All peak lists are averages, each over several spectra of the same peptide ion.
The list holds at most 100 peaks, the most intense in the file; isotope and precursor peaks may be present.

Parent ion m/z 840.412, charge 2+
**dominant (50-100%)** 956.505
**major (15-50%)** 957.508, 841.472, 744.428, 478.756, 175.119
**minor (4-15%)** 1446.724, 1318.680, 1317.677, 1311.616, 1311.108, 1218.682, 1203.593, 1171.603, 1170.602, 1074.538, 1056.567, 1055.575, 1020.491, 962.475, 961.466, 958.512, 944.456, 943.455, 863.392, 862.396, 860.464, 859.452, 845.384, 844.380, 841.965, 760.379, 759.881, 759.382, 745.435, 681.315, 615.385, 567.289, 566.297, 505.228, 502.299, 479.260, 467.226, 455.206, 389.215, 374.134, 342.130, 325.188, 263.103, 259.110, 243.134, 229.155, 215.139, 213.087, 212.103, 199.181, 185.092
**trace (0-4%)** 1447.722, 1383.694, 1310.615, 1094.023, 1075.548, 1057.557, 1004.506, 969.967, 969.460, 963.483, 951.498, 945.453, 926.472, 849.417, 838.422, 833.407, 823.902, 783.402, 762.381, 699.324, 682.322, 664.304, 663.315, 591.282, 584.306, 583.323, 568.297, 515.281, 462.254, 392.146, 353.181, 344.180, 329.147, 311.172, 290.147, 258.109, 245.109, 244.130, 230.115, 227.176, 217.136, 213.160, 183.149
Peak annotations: 215.139 (y2) | 258.109 (b3) | 584.306 (b6) | 699.324 (b7) | 862.396 (b8) | 961.466 (b9) | 1074.538 (b10) | 1203.593 (b11) | 353.181 (b4-H2O) | 467.226 (b5-H2O) | 566.297 (b6-H2O) | 681.315 (b7-H2O) | 844.380 (b8-H2O) | 943.455 (b9-H2O) | 230.115 (a3) | 682.322 (b7-H2O isotope) | 863.392 (b8 isotope) | 962.475 (b9 isotope) | 963.483 (b9 2nd isotope) | 1075.548 (b10 isotope)
What it could be:
1. EAGINVDYVLEFDVP (confident)
Elemental formula: C77H114N16O26
Calculated monoisotopic mass: 1678.8090 Da
Intensity explained: 14%
Cleavages seen: 8 of 14
Protein: Adenylate kinase (adk, P69441)
Protein positions: 98-112
Organism: Escherichia coli
Order not fixed by the main ion series: E1-G3, I4-V6, F12-D13, V14-P15

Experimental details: Species: Escherichia coli. Fragment ions were generated by HCD.